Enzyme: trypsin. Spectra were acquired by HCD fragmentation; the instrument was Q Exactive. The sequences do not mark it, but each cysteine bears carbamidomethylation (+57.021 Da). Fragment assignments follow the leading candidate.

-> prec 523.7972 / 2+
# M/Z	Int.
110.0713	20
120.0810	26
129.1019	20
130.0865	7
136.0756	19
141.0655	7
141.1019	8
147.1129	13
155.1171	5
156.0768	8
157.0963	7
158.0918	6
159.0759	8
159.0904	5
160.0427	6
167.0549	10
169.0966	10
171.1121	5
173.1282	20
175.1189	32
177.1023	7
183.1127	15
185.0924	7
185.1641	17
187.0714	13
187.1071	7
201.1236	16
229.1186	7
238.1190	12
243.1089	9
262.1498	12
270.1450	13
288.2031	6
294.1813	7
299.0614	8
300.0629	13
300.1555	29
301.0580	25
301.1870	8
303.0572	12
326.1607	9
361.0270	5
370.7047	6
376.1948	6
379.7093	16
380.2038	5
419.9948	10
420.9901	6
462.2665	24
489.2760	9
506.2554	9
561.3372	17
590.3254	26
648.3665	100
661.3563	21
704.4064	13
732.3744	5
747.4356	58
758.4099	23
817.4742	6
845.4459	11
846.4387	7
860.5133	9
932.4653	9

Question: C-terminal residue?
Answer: Arginine, R.

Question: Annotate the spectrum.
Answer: y1 +R at 175.1189 | y2 +L at 288.2031 | y4 +SS at 462.2665 | y5 +V at 561.3372 | y6 +S at 648.3665 | y7 +V at 747.4356 | y8 +I at 860.5133 | b2 +AD at 187.0714 | b3 +I at 300.1555 | y1-NH3 at 158.0918 | a2 at 159.0759

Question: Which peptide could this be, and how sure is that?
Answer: ADIVSVSSLR [99%]

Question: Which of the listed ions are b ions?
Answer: b2 and b3.

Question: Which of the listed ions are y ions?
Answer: y1, y2, y4, y5, y6, y7 and y8.

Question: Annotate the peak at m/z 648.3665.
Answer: m/z 648.3665, ion y6, the last 6 residues (SVSSLR), charge 1+.

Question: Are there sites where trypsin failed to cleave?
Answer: No missed cleavages.